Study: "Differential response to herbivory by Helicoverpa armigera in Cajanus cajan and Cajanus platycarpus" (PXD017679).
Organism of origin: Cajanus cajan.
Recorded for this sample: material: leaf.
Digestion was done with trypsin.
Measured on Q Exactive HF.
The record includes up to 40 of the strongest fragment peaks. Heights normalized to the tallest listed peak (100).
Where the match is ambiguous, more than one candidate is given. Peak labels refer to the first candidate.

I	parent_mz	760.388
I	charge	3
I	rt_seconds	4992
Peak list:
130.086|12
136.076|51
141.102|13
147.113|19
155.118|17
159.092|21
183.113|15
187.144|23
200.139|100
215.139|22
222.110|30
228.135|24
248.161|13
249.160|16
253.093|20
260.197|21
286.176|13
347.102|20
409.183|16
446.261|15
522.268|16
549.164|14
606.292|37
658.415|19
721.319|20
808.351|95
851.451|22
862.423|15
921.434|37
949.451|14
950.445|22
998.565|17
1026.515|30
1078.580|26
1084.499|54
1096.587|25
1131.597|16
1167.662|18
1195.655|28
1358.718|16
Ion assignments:
* 130.09 = y(1)-NH3+
* 136.08 = imm(Y)
* 147.11 = y(1)+
* 159.09 = imm(W)
* 187.14 = internal-LT-CO
* 200.14 = a(2)+
* 215.14 = internal-LT
* 228.14 = b(2)+
* 260.20 = y(2)+
* 347.10 = internal-C[Carbamidomethyl]GE
* 446.26 = y(4)+
* 606.29 = y(5)+
* 721.32 = y(6)+
* 808.35 = y(7)+
* 921.43 = y(8)+
* 1026.52 = y(17)++
* 1078.58 = b(9)-H2O+
* 1084.50 = y(9)+
* 1096.59 = b(9)+
* 1167.66 = a(10)+
* 1195.66 = b(10)+
* 1358.72 = b(11)+
Leading candidate: NIWNRPLTTVYISDC[Carbamidomethyl]GELK
Reliability: firm
Mods: carbamidomethylation on C15
Molecular formula: C101H159N27O31S
Monoisotopic mass: 2278.1416 Da
Matched intensity: 70%
Cleavages seen: 10 of 18
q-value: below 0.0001
Protein: Uncharacterized protein (KK1_048449, A0A151QM25)
Residues: 40-58
Neutral mass: 2278.142 Da
Stretches of unproven order: N1-I2, W3-T9, G16-E17